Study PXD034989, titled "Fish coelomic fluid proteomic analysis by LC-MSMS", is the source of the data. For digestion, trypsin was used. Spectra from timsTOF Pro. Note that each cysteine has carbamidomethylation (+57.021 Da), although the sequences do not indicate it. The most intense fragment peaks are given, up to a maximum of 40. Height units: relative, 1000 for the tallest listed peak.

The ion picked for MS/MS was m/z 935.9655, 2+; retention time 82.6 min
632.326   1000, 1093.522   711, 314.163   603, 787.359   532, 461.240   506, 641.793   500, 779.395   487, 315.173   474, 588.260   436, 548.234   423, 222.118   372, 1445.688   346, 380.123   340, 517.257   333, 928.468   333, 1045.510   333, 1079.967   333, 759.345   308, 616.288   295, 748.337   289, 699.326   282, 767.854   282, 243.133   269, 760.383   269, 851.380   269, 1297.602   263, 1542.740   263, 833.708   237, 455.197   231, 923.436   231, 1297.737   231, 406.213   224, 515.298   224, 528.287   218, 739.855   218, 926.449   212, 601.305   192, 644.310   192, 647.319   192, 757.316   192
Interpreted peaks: 632.326 -> y6+ | 779.395 -> y7+ | 926.449 -> y8+ | 1297.602 -> y12+ | 243.133 -> b2+ | 760.383 -> b7+ | 517.257 -> y5-H2O+ | 1093.522 -> y10-H2O+ | 461.240 -> internal-EALF
Likeliest peptide: LEALFGEQGFFPDSVSK
Reliability: strong
Elemental formula: C87H127N19O27; Precursor mass error: +0.8 ppm; Intensity explained: 30%; Bond coverage: 6 of 16; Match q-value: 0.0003